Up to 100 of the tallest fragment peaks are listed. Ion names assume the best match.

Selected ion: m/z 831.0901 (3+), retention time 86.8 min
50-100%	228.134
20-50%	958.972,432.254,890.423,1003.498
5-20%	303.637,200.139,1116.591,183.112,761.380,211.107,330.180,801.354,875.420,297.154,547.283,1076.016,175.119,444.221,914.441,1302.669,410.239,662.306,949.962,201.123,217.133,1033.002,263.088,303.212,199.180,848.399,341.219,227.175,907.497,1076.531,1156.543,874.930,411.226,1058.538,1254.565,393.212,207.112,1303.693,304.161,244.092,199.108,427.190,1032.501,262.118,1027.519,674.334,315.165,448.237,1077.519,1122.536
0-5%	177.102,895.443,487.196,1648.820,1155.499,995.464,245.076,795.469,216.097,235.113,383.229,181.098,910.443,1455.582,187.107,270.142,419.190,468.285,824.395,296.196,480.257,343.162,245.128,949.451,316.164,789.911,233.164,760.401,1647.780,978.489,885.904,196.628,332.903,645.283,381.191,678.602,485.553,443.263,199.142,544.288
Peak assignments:
ion	m/z
y(2)	303.212
y(3)	432.254
y(4)	547.283
y(5)	662.306
y(6)	761.380
y(6)++	381.191
y(7)	890.423
y(8)	1003.498
y(9)	1116.591
y(10)	1302.669
y(13)	1647.780
y(13)++	824.395
y(14)++	874.930
y(15)++	910.443
y(16)++	958.972
y(17)++	1032.501
y(18)++	1076.016
b(2)	228.134
b(3)	341.219
y(5)-NH3	645.283
y(16)-H2O++	949.962
b(2)-NH3	211.107
b(4)-H2O	410.239
b(4)-NH3	411.226
a(2)	200.139
internal IS-H2O	183.112
internal LI-CO	199.180
internal IS	201.123
internal FP-CO	217.133
internal LI	227.175
internal DE	245.076
internal FP	245.128
internal PAT	270.142
internal QK[+58.0055]	315.165
internal FPA	316.164
internal PATGC[+57.0215]	487.196
y(17)++ M+1	1033.002
What it could be:
- LNISFPATGC[+57.0215]QK[+58.0055]LIEVDDERK (75%)
Neutral mass: 2490.248 Da

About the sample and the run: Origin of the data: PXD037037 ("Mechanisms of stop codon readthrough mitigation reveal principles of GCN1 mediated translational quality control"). The study covers Caenorhabditis elegans and Homo sapiens. The proteins underwent trypsin digestion. MS instrument: Q Exactive HF | fragmentation: HCD.